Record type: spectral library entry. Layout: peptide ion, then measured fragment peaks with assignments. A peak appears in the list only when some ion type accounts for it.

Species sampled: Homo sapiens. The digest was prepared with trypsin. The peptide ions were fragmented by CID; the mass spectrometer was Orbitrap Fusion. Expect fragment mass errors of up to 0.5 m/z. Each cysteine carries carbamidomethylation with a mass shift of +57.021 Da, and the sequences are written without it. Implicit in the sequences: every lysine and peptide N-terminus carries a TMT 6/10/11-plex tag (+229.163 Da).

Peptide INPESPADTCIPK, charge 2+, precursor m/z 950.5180
343.19 14 b1
376.21 18 y1
457.36 29 b2
473.36 100 y2
683.49 50 b4
770.41 32 b5
771.57 14 b5 M+1
847.49 92 y5
941.78 14 precursor-H2O 2+
1053.57 84 b8
1054.55 29 b8 M+1
1130.79 44 y8
1217.68 19 y9
1314.62 15 b10
1427.79 75 b11
1428.81 26 b11 M+1
1443.79 31 y11
1557.77 17 y12
Confidence: secure, 99%

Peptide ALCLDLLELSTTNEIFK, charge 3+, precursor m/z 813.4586
376.33 25 y1
377.26 9 y1 M+1
523.38 70 y2
524.38 12 y2 M+1
579.48 19 b8 2+
636.35 29 y3 or b9 2+
679.40 10 b10 2+
721.13 13 b11-H2O 2+
730.04 8 b11 2+
762.63 12 y11 2+
765.59 9 y4
771.64 54 b12-H2O 2+
879.57 26 y5
880.57 9 y5 M+1
902.13 100 b14 2+
958.72 69 b15 2+
980.56 14 y6
1028.61 9 b7
1032.28 40 b16 2+
1157.65 9 b8
1158.61 9 b8 M+1
1270.80 18 b9
1271.80 11 b9 M+1
Confidence: secure, 99%

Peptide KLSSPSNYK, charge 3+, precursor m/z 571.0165
350.83 27 b2 2+
376.39 52 y1
394.43 100 b3 2+
419.21 34 y5 2+
437.72 69 b4 2+
530.08 25 b6 2+
539.21 99 y2
587.18 57 b7 2+
837.47 72 y5
874.66 24 b4
Confidence: secure, 99%